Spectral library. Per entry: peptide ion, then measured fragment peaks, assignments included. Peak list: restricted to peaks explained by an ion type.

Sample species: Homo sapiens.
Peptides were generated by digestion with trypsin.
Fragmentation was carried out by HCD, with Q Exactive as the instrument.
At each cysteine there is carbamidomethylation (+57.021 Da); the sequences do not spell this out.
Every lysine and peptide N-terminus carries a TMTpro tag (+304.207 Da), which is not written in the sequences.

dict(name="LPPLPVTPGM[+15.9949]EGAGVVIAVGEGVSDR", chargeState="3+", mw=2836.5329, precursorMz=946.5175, peak_list={
    155.081: (6, "internal PG"),
    169.133: (10, "internal PV-CO"),
    175.119: (21, "y1"),
    197.128: (9, "internal PV"),
    298.176: (9, "internal PVT"),
    302.117: (11, "internal PGM[+15.9949]"),
    305.214: (10, "tag ion"),
    308.196: (11, "internal PPL"),
    377.178: (5, "y3"),
    390.303: (16, "a1"),
    418.298: (100, "b1"),
    431.159: (10, "internal PGM[+15.9949]E"),
    504.318: (12, "internal PPLPV"),
    515.351: (6, "b2"),
    533.268: (14, "y5"),
    559.218: (5, "internal PGM[+15.9949]EGA"),
    605.365: (14, "internal PPLPVT"),
    697.493: (6, "a4"),
    719.332: (23, "y7"),
    725.488: (41, "b4"),
    818.400: (11, "y8"),
    889.437: (22, "y9"),
    921.609: (8, "b6"),
    1002.521: (20, "y10"),
    1022.657: (14, "b7"),
    1101.589: (25, "y11"),
    1200.657: (5, "y12"),
    1257.680: (17, "y13"),
    1328.719: (5, "y14"),
    1385.739: (11, "y15"),
    1514.782: (5, "y16"),
    1751.893: (9, "y19-CH4SO")
})
Probability correct: 98%